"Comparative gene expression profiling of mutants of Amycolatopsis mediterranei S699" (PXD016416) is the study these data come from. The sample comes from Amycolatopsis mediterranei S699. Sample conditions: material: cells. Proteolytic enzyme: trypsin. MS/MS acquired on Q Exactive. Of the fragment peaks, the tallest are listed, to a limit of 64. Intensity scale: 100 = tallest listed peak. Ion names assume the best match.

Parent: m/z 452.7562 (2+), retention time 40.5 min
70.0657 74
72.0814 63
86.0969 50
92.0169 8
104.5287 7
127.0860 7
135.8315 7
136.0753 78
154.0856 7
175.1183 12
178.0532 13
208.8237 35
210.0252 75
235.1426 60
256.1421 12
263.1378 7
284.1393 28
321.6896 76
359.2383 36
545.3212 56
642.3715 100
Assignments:
ion	m/z
y5	642.3715
imm Y	136.0753
y5²⁺	321.6896
imm P	70.0657
imm V	72.0814
a2	235.1426
y4	545.3212
imm L/I	86.0969
y3	359.2383
internal PW	284.1393
y1	175.1183
internal PW-CO	256.1421
b2	263.1378
First choice: VYPWIAR (prob. 98%)
PTMs: none | Elemental formula: C45H65N11O9 | Theoretical neutral mass: 903.4967 Da | Precursor mass error: +1.3 ppm | Backbone bonds with an ion: 4 of 6 | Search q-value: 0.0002 | From protein: Glutamate synthase (NADPH/NADH) large chain (RAM_11740, A0A9R0NUF9) | Protein positions: 978-984 | Observed mass: 903.498 Da | Residues whose order the peaks leave open: V1-Y2, I5-A6